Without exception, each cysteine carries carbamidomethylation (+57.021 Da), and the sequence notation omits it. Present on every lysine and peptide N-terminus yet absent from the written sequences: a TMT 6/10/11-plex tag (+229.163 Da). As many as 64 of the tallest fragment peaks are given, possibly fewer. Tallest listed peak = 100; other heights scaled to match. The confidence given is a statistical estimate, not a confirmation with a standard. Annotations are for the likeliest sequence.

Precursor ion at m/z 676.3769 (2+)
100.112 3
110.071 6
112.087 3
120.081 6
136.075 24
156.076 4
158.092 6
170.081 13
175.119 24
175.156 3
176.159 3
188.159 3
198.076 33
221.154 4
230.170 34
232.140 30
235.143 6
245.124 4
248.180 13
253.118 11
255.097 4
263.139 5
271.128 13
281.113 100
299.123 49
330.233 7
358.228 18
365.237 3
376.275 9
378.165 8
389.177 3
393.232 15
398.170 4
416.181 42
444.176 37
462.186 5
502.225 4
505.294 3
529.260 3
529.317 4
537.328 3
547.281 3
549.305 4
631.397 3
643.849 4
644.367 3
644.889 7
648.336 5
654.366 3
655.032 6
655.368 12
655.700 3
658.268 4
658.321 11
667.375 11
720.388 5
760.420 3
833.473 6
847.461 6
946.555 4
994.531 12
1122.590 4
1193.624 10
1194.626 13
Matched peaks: y1 = 175.12 | y9 = 847.46 | y10 = 994.53 | b1 = 358.23 | b2 = 505.29 | b5 = 720.39 | b6 = 833.47 | b7 = 946.56 | y1-NH3 = 158.09 | y2-NH3 = 245.12 | y4-NH3 = 389.18 | a1 = 330.23 | parent-H2O²⁺ = 667.38 | Imm-R-NH3 = 112.09 | Imm-F = 120.08 | tag ion = 230.17
Proposed peptide: QFGGTILGSSR, probability 0.90
Modified residues: only the fixed ones | Elemental formula: C56[13C]4H99N16[15N]O18 | Error: -4.9 ppm | Protein: ATP-dependent 6-phosphofructokinase (DQK91_12980, A0A6P1ZFX2) | Position in protein: 142-152 | Protein's organism: Oceanidesulfovibrio marinus | Order taken from the database: G3-T5, G8-S10

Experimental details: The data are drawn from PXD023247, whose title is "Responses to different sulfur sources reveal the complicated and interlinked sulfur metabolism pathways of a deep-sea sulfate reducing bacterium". Organism of origin: Oceanidesulfovibrio marinus. Experimental condition: run type: fraction series; strain: CS1; material: cells. Proteins were cut into peptides with trypsin. Measured on Q Exactive Plus (HCD).